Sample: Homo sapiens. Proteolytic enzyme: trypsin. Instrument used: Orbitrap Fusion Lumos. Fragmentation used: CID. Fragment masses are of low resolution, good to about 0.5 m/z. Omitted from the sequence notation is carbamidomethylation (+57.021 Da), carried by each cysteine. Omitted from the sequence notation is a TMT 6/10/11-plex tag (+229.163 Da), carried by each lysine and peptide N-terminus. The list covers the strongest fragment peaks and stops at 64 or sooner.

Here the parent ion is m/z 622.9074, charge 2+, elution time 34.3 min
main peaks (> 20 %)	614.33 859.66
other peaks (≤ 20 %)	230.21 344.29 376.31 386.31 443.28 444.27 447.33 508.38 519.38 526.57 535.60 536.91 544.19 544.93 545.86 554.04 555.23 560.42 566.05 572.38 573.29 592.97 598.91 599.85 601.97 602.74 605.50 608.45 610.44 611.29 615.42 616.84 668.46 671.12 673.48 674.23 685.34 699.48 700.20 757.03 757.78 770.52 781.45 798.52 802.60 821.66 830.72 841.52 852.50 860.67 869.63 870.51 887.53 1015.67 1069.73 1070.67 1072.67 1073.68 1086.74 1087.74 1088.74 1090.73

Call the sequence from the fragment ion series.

With m/z 622.9074 and charge 2+, the precursor has a neutral mass of 1243.800 Da.

y ladder, read from the C-terminal end, beginning with water plus a proton (19.018):
y1 376.31: +357.29 = K(+229.16)
y2 447.33: +71.02 = A
y3 560.42: +113.09 = L/I
y4 673.48: +113.06 = L/I
y? 859.66: +186.18 = possibly W, or A + D, or E + G, or S + V (order not shown)
Gap between the last y ion and the whole peptide (MH+): 385.15 = R with the terminal +229.16

With a proton (1.007) as the starting point, the b ladder from the N-terminus reads:
b1 386.31: +385.30 = R with the terminal +229.16
b? 572.38: +186.07 = possibly W, or A + D, or E + G, or S + V (order not shown)
b? 798.52: +226.14 = possibly E + P, or L/I + L/I (order not shown)
b? 869.63: +71.11 = A
The whole peptide (MH+ - H2O) lies 357.17 above the last b ion, matching K(+229.16)

These singly charged ions give only part of the sequence: R[gap 186.07]LLAK. I and L are not distinguished.

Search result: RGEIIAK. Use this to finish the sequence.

- GE: calculated 186.064, observed 186.07
Its calculated mass is 1243.802 Da, and the precursor gives 1243.800.

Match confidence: firm
Ion assignments: y1 = 376.31 | b1 = 386.31 | y2 = 447.33 | y3 = 560.42 | b3 = 572.38 | b3 iso1 = 573.29 | precursor-H2O++ = 614.33 | y4 = 673.48 | b5 = 798.52 | y6 = 859.66 | y6 iso1 = 860.67 | b6 = 869.63 | b6 iso1 = 870.51